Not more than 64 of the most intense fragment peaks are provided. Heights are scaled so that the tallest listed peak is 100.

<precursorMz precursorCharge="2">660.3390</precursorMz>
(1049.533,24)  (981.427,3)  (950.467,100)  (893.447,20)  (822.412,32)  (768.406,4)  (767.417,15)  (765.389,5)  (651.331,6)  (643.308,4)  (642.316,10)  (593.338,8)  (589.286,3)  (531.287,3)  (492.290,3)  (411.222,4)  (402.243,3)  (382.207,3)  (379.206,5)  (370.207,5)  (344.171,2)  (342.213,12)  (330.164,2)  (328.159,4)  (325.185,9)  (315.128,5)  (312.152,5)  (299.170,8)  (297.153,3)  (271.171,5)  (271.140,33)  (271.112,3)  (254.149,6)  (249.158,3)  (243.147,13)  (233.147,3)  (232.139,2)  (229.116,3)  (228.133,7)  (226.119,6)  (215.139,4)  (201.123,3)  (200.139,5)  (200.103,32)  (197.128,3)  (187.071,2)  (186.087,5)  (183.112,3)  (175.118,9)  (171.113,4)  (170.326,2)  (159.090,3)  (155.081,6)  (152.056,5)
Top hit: AGAAVGAGGDTIFGR, 0.99
Elemental formula: C56H90N18O19 | Matched intensity: 70% | Bond coverage: 11 of 14 | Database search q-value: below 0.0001 | From protein: Mechanosensitive ion channel (aq_1013, O67128)
Ion assignments: internal AV at 171.11, y1 at 175.12, internal GAG at 186.09, internal TI-H2O at 197.13, b3 at 200.10, internal TI at 215.14, internal AVG at 228.13, y2 at 232.14, b4 at 271.14, internal GAAV at 299.17, internal DTI-H2O at 312.15, internal DTI at 330.16, a5 at 342.21, b5 at 370.21, y3 at 379.21, y4 at 492.29, y5 at 593.34, precursor-H2O^2 at 651.33, y7 at 765.39, y8 at 822.41, y9 at 893.45, y10 at 950.47, y11 at 1049.53

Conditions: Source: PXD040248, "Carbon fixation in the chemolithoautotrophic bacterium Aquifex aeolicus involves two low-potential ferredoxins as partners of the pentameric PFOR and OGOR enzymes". Taxon: Aquifex aeolicus. Experimental condition: strain: VF5; material: cells; medium: SME mineral medium with thiosulfate under H2/CO2; time: late exponential phase; extract: total protein extract (5% SDS), S-Trap digestion. Cleaved with trypsin. Acquisition details: instrument Q Exactive, fragmentation HCD.